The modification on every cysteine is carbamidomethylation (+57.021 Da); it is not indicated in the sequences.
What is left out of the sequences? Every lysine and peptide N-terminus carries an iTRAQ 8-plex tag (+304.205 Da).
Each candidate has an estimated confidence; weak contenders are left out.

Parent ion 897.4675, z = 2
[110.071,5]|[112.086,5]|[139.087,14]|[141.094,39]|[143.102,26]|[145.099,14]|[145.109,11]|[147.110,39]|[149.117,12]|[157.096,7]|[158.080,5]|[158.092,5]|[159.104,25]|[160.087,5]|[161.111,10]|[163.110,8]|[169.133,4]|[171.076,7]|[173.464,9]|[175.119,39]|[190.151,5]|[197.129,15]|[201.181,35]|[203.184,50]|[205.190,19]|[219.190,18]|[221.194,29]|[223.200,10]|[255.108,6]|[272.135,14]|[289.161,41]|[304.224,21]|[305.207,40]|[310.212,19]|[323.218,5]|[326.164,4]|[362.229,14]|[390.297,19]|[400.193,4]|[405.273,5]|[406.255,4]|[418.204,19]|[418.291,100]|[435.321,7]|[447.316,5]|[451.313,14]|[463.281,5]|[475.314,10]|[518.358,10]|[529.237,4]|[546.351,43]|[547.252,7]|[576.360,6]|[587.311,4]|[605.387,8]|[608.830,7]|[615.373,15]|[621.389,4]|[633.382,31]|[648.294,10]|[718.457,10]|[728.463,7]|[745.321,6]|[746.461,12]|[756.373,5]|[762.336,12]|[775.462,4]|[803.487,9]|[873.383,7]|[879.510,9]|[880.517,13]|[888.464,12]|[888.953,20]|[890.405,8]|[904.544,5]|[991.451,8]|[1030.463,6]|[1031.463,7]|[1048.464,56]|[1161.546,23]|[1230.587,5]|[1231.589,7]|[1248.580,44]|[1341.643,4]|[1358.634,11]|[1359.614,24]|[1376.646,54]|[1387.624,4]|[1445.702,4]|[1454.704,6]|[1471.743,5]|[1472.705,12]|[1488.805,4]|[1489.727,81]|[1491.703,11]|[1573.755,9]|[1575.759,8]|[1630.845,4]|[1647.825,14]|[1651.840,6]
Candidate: LQSIGVEN(deam)TEENR
Reliability: very low, 25%
Alternative assignments: LSQIGVEN(deam)TEENR [very low, 10%]; none of these [moderate, 65%]
Fragment annotation (first sequence): 112.086 [immonium R-NH3], 157.096 [int. GV], 158.092 [y1-NH3], 175.119 [y1], 272.135 [y2-NH3], 289.161 [y2], 390.297 [a1], 400.193 [y3-H2O], 418.204 [y3], 418.291 [b1], 518.358 [a2], 529.237 [y4-H2O], 546.351 [b2], 547.252 [y4], 605.387 [a3], 615.373 [b3-H2O], 633.382 [b3], 648.294 [y5], 728.463 [b4-H2O], 745.321 [y6-H2O], 746.461 [b4], 803.487 [b5], 888.464 [precursor-H2O 2+], 888.953 [precursor-NH3 2+], 991.451 [y8], 1030.463 [y9-H2O], 1031.463 [y9-H2O 13C], 1048.464 [y9], 1161.546 [y10], 1248.580 [y11], 1358.634 [y12-H2O], 1359.614 [y12-NH3], 1376.646 [y12]

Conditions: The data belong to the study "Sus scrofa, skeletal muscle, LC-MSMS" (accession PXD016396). The sample was taken from Sus scrofa domesticus. Experimental condition: run type: fraction series; strain: Duroc x Landrace x Large White crossbred; material: longissimus dorsi skeletal muscle; multiplexed diets: control (1.31% lysine), lysine deficiency (0.83% lysine), lysine rescue, pooled reference; fraction: 10. Peptides were generated by digestion with trypsin. Tandem mass spectra were obtained on Orbitrap Fusion by means of HCD fragmentation.